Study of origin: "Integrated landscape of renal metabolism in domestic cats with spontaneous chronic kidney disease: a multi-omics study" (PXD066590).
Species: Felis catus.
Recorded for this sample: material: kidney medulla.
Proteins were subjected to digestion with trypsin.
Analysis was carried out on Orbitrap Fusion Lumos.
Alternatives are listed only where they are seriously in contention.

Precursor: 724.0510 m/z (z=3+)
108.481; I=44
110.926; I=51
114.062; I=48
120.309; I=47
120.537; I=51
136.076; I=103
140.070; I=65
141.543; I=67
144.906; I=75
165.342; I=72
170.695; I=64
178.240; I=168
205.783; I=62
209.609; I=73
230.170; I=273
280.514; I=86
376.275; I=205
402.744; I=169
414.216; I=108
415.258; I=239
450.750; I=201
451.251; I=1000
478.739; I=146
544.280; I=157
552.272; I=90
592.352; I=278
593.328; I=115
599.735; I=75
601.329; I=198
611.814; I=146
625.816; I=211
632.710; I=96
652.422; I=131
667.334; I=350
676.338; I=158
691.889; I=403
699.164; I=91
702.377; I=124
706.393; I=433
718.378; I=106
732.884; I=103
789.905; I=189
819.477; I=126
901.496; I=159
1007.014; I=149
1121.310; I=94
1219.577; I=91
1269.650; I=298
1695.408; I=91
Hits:
1. [TMT6plex]-LRTEGDGEYTLNSEK[TMT6plex] 0.99
Modified residues: a TMT 6/10/11-plex tag on the N-terminus and a TMT 6/10/11-plex tag on K15
Precursor error: -0.3 ppm
Intensity explained: 53%
Backbone bonds with an ion: 7 of 14
Order not shown by the fragments: L1-D6, G7-E8, S13-E14
Peak identities: 451.25 is b6^2, 706.39 is y4, 667.33 is b10-H2O^2, 1269.65 is y9, 592.35 is y3, 230.17 is cleaved tag, 625.82 is b9^2, 376.28 is y1, 789.91 is b12^2, 901.50 is b6, 676.34 is b10^2, 544.28 is b8^2, 819.48 is y5, 718.38 is precursor-NH3^3, 136.08 is Y immonium, 732.88 is b11^2